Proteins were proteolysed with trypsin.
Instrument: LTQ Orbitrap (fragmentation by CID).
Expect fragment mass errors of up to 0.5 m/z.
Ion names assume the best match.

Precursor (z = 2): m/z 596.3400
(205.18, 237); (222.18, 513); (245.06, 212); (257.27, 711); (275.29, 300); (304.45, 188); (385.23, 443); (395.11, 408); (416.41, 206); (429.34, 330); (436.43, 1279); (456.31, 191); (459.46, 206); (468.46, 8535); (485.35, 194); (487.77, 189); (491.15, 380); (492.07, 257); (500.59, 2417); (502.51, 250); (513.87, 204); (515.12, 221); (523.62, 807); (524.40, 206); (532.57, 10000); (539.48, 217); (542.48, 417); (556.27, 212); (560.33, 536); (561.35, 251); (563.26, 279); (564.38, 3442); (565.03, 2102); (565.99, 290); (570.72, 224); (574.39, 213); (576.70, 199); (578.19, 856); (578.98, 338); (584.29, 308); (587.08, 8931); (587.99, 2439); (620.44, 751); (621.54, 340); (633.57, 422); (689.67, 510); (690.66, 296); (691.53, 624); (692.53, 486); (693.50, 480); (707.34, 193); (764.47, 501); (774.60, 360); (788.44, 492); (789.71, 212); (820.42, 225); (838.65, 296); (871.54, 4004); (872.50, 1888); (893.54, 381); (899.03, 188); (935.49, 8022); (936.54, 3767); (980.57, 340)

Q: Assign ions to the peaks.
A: y4+ (416.41); y5+ (563.26); y6+ (620.44); y7+ (691.53); y9+ (935.49); y9++ (468.46); y10++ (532.57); b2+ (257.27); b8-H2O+ (871.54); b8-H2O++ (436.43); b10-H2O++ (500.59); p-H2O++ (587.08); y6+ isotope (621.54); y9+ isotope (936.54)

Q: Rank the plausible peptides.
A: KKPM[+15.9949]AGFIAGR
Certainty: 0.95
Lower-ranked matches: -